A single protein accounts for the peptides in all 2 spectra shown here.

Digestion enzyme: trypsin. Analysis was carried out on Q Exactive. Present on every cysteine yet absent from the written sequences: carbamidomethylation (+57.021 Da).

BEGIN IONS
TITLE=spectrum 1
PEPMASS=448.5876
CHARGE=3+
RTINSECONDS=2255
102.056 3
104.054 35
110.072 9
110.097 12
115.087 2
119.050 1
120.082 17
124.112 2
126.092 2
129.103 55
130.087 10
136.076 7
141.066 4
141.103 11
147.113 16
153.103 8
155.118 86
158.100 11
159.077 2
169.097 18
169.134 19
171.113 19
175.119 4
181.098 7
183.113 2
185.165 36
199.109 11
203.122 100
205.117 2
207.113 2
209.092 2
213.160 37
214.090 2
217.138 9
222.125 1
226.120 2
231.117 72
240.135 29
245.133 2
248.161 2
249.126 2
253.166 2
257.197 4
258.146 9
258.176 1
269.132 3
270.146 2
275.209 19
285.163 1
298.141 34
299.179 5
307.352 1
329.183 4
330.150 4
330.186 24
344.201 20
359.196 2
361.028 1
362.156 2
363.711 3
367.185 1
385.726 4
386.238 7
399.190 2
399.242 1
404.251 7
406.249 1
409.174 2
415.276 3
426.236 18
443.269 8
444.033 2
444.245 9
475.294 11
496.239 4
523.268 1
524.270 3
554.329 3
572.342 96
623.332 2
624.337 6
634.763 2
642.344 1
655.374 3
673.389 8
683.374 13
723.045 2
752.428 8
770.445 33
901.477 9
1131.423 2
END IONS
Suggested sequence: VMVLMPTPAEKK (0.99)
Identified fragments: 102.056 Imm-E, 104.054 Imm-M, 129.103 y1-H2O, 130.087 y1-NH3, 141.103 int PA-CO, 147.113 y1, 169.097 int PA, 171.113 int PT-CO, 181.098 int PT-H2O, 185.165 int VL-CO, 199.109 int PT, 203.122 a2, 213.160 int VL, 217.138 int LM-CO, 231.117 b2, 240.135 int EK-H2O, 245.133 int LM, 257.197 y2-H2O, 258.146 int EK, 270.146 int TPA, 275.209 y2, 298.141 int PAE, 329.183 int AEK, 330.150 int MPT, 330.186 b3, 344.201 int MVL, 385.726 y7 2+, 386.238 y3-H2O, 399.190 int TPAE, 404.251 y3, 415.276 a4, 426.236 int PAEK, 443.269 b4, 475.294 y4, 496.239 int PTPAE, 554.329 y5-H2O, 572.342 y5, 624.337 int PTPAEK, 655.374 y6-H2O, 673.389 y6, 752.428 y7-H2O, 770.445 y7, 901.477 y8

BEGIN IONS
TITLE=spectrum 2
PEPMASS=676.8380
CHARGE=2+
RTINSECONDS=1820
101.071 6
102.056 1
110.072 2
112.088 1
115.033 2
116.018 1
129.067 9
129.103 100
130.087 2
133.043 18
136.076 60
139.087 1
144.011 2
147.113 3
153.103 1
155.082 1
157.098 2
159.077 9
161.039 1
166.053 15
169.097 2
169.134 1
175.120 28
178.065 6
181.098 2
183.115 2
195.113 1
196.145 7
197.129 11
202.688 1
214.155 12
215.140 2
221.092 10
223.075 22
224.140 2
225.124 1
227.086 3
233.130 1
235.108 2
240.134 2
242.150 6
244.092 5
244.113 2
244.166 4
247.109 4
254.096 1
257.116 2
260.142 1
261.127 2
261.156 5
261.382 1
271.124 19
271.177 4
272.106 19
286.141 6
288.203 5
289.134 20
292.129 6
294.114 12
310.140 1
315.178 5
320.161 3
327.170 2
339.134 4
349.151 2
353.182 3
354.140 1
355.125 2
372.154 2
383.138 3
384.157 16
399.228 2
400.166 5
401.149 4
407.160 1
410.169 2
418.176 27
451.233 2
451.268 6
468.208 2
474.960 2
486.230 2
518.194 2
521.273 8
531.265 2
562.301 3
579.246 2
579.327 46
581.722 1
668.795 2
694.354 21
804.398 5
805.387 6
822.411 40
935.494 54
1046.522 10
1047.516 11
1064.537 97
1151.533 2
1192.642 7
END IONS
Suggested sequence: CKELQDQYLR (0.99)
Identified fragments: 101.071 Imm-Q, 102.056 Imm-E, 112.088 Imm-R-NH3, 133.043 a1, 136.076 Imm-Y, 175.120 y1, 214.155 int LQ-CO, 242.150 int LQ, 244.092 int QD, 271.124 b2-H2O, 271.177 y2-NH3, 272.106 b2-NH3, 288.203 y2, 289.134 b2, 292.129 int QY, 372.154 int QDQ, 400.166 b3-H2O, 401.149 b3-NH3, 407.160 int DQY, 418.176 b3, 451.268 y3, 531.265 b4, 562.301 y4-NH3, 579.327 y4, 694.354 y5, 804.398 y6-H2O, 805.387 y6-NH3, 822.411 y6, 935.494 y7, 1046.522 y8-H2O, 1047.516 y8-NH3, 1064.537 y8, 1192.642 y9

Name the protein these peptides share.
Protein GrpE (grpE, A0AA87NVC7, Treponema medium).

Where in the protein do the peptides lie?
CKELQDQYLR (96-105), VMVLMPTPAEKK (233-244).

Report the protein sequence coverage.
Out of 244 residues, 22; that is 9%.